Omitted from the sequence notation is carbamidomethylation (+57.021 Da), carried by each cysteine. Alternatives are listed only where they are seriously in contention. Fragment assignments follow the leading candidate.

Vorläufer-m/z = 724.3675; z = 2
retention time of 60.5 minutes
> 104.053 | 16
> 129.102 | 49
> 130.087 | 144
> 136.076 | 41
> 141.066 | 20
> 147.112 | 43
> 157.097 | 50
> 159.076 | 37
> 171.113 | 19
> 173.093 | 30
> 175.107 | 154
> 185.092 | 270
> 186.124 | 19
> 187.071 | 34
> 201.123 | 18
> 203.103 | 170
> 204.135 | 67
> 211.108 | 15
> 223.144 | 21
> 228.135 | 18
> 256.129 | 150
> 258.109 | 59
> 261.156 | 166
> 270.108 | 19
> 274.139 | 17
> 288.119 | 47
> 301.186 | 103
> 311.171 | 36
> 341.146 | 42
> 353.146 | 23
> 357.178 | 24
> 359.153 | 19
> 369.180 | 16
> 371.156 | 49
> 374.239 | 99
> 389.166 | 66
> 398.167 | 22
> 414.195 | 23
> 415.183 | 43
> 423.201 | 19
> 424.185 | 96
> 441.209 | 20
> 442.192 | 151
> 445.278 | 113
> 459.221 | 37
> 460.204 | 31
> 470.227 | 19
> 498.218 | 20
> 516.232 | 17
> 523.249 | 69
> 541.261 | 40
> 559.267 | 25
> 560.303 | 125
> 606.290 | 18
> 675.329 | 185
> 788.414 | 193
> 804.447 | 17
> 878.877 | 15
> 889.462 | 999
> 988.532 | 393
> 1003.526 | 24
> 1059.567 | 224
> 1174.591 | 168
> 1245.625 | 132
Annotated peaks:
y1-18 129.102
y1-17 130.087
y1 147.112
internal AN[Deamidated]-28 159.076
internal AV 171.113
internal TA 173.093
a2 175.107
b2-18 185.092
y2-18 186.124
internal AN[Deamidated] 187.071
internal VT 201.123
b2 203.103
y2 204.135
internal LGG 228.135
b3-18 256.129
internal AN[Deamidated]A 258.109
y3 261.156
internal TAN[Deamidated]-18 270.108
b3 274.139
internal TAN[Deamidated] 288.119
internal AN[Deamidated]AV 357.178
internal TAN[Deamidated]A 359.153
b4-18 371.156
y4 374.239
b4 389.166
internal LDDA 415.183
b5-18 442.192
y5 445.278
b5 460.204
b6-18 541.261
b6 559.267
y6 560.303
y7 675.329
y8 788.414
y9 889.462
y10 988.532
y11 1059.567
y12 1174.591
y13 1245.625
Shortlist:
1) TTAN[Deamidated]AVTLDDALGGK | 0.99
Theoretical neutral mass: 1446.7202 Da
Error: +0.2 ppm
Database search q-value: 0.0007
Protein match: Cytosol aminopeptidase (loopin-1, Q7K2S9)
Neutral mass: 1446.720 Da
Order not shown by the fragments: none

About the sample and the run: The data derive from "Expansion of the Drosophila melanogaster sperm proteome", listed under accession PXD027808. The sample comes from Drosophila melanogaster. Sample details: strain: w1118; material: sperm from seminal vesicles; time: 7 days old; medium: cornmeal medium. The enzyme used for digestion was trypsin. Analysis was carried out on Q Exactive.